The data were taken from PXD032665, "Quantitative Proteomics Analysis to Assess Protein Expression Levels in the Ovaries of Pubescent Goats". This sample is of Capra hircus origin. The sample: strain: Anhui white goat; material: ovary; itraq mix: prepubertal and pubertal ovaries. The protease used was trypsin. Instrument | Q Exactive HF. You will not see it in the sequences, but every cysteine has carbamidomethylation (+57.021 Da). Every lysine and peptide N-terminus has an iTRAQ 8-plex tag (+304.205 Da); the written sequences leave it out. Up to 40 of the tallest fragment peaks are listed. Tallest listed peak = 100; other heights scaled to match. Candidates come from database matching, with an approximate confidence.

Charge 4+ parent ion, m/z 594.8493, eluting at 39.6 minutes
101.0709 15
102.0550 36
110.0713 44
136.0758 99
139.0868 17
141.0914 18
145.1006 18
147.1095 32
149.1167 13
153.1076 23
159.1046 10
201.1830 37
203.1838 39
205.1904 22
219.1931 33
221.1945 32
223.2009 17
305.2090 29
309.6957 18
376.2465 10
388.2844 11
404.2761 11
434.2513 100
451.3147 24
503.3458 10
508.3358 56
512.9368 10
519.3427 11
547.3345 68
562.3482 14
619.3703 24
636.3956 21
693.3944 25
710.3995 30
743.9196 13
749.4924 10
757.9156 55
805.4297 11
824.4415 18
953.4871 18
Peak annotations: y1 +K at 451.31, y2 +G at 508.34, y3 +Q at 636.40, b1 +E at 434.25, b2 +I at 547.33, b3 +Y at 710.40, b4 +N at 824.44, b5 +E at 953.49, b6 2+ +K at 693.39, b7 2+ +E at 757.92, y3-NH3 at 619.37, a2 at 519.34, internal-EK at 562.35, internal-NEKE at 805.43, Imm-Q at 101.07, Imm-E at 102.06, Imm-Y at 136.08, intact tag at 305.21
Candidates:
#1 EIYNEKELLQGK (99%)
Monoisotopic mass: 2375.3828 Da
Precursor mass error: -6.2 ppm
Bond coverage: 10 of 11
Source protein: Eukaryotic translation initiation factor 3 subunit E (EIF3E, A0A8C2R2N2)
Observed mass: 2375.368 Da